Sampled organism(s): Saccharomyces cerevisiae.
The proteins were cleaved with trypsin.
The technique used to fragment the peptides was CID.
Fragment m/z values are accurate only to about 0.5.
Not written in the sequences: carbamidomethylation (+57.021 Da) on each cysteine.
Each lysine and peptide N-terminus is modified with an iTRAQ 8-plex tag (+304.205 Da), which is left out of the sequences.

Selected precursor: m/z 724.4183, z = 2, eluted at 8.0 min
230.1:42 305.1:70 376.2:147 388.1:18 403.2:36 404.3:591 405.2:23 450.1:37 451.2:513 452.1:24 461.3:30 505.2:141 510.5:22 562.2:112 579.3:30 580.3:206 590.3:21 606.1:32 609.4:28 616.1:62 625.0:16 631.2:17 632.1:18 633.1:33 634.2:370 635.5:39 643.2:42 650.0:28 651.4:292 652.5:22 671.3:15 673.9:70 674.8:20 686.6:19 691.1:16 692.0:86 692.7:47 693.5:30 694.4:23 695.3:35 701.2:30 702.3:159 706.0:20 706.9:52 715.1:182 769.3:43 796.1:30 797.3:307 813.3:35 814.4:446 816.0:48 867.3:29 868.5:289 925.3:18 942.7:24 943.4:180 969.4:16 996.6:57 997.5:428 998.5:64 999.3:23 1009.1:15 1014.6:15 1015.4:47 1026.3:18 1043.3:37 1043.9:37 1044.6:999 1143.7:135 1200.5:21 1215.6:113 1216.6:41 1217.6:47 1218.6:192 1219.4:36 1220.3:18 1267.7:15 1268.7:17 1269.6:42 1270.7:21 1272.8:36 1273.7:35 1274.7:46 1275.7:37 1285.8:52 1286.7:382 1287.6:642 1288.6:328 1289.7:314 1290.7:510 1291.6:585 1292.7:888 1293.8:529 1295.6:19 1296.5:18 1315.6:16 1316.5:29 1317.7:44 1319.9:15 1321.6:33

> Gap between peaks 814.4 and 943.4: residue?
The gap amounts to 129.0; the matching residue is glutamate (E) at residue mass 129.0.

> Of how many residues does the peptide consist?
Residues: 7.

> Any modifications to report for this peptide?
No, nothing to report.

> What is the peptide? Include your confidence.
VTEYAEK [confident]

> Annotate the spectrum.
376.2 (a1), 404.3 (b1), 405.2 (b1 13C), 451.2 (y1), 452.1 (y1 13C), 505.2 (b2), 580.3 (y2), 634.2 (b3), 651.4 (y3), 652.5 (y3 13C), 715.1 (p-H2O++), 797.3 (b4), 814.4 (y4), 868.5 (b5), 943.4 (y5), 997.5 (b6), 998.5 (b6 13C), 1044.6 (y6)